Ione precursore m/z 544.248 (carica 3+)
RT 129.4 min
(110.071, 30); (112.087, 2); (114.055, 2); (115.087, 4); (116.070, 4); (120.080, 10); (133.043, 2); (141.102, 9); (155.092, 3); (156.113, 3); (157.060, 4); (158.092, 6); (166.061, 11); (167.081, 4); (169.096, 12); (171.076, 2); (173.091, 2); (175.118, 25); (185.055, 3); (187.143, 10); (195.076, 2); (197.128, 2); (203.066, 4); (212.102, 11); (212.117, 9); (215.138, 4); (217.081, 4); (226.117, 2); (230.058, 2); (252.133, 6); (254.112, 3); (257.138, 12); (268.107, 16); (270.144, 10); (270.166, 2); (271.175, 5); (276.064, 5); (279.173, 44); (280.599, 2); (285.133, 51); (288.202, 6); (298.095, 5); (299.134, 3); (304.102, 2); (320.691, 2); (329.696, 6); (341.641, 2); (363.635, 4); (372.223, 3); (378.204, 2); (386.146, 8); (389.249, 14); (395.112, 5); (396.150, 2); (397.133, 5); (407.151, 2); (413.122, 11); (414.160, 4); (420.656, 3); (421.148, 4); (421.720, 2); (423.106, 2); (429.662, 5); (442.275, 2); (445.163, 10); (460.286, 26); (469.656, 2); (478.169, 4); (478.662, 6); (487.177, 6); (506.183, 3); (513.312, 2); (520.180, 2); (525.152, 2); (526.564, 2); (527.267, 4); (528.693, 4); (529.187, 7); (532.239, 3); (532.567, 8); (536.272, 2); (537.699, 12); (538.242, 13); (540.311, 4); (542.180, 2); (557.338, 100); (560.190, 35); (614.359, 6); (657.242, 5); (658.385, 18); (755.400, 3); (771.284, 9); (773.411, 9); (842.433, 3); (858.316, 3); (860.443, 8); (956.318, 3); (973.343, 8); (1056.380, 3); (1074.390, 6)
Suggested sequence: FHC[+57.0215]DPNSDTPATIR - 99%
Modifications: carbamidomethylation on C3; Calculated mass: 1629.7206 Da; Intensity explained: 84%; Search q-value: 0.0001; Precursor neutral mass: 1629.722 Da
Explained peaks:
y1	175.12
y2	288.20
y3	389.25
y4	460.29
y5	557.34
y5++	279.17
y6	658.39
y6++	329.70
y7	773.41
y8	860.44
y10++	536.27
b2	285.13
b3	445.16
b4	560.19
b4++	280.60
b5	657.24
b6	771.28
b6++	386.15
b7	858.32
b7++	429.66
b8	973.34
b8++	487.18
b9	1074.39
b9++	537.70
y1-NH3	158.09
y2-NH3	271.18
y3-NH3	372.22
y4-H2O	442.28
y5-NH3	540.31
y5-H2O++	270.17
y6-H2O++	320.69
y7-H2O	755.40
y7-H2O++	378.20
y8-H2O	842.43
y8-H2O++	421.72
y10-H2O++	527.27
b4-H2O	542.18
b7-H2O++	420.66
b7-NH3++	421.15
b8-NH3	956.32
b8-H2O++	478.17
b8-NH3++	478.66
b9-H2O	1056.38
b9-H2O++	528.69
b9-NH3++	529.19
a2	257.14
parent-H2O+++	538.24
int(PA-CO)	141.10
int(PA)	169.10
int(AT)	173.09
int(SD-H2O)	185.06
int(TI-CO)	187.14
int(TI-H2O)	197.13
int(SD)	203.07
int(PN)	212.10
int(TI)	215.14
int(DT)	217.08
int(TPA-H2O)	252.13
int(TPA)	270.14
int(C[+57.0215]D)	276.06
int(HC[+57.0215])	298.10
int(PNS)	299.13
int(HC[+57.0215]D)	413.12
int(DPNS)	414.16
Imm-H	110.07
Imm-R-NH3	112.09
Imm-F	120.08
Imm-C(cam)	133.04

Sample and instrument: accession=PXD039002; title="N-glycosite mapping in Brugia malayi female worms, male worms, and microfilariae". The biological material was derived from Brugia malayi. Experimental condition: material: whole worms; time: adult male; treatment: PNGase F deglycosylation in 18O water; extract: total tryptic peptides (no enrichment). Cleavage enzyme: trypsin. The mass spectrometer was Q Exactive.